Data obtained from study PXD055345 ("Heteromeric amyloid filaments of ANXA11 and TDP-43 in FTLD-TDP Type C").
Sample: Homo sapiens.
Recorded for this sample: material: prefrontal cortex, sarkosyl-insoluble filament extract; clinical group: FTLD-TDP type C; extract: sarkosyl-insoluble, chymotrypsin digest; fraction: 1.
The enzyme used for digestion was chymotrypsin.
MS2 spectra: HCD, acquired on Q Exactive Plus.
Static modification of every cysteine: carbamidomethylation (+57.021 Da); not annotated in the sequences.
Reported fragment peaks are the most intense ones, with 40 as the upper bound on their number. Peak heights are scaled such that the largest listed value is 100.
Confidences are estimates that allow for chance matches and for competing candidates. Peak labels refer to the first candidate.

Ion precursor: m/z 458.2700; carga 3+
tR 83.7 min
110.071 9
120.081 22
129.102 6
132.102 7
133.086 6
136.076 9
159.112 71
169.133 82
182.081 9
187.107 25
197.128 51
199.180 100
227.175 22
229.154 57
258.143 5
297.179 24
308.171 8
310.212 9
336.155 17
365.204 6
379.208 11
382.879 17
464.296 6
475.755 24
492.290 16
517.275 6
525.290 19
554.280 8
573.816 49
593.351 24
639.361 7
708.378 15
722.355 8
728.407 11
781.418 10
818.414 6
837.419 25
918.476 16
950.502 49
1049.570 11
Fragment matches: 132.102 y1 +L; 229.154 y2 +P; 593.351 y5 +ARH; 297.179 y5 2+; 708.378 y6 +D; 837.419 y7 +E; 950.502 y8 +L; 475.755 y8 2+; 1049.570 y9 +V; 525.290 y9 2+; 573.816 y10 2+ +P; 382.879 y10 3+; 227.175 b2 +II; 199.180 a2; 169.133 PV-CO internal; 197.128 PV internal; 310.212 IPV internal; 365.204 ARH internal; 554.280 PVLED internal; 110.071 Imm-H
Proposed peptide: IIPVLEDARHPL, very strong, 99%
Mods: none
Calculated mass: 1371.7874 Da
Intensity explained: 69%
Cleavages seen: 8 of 11
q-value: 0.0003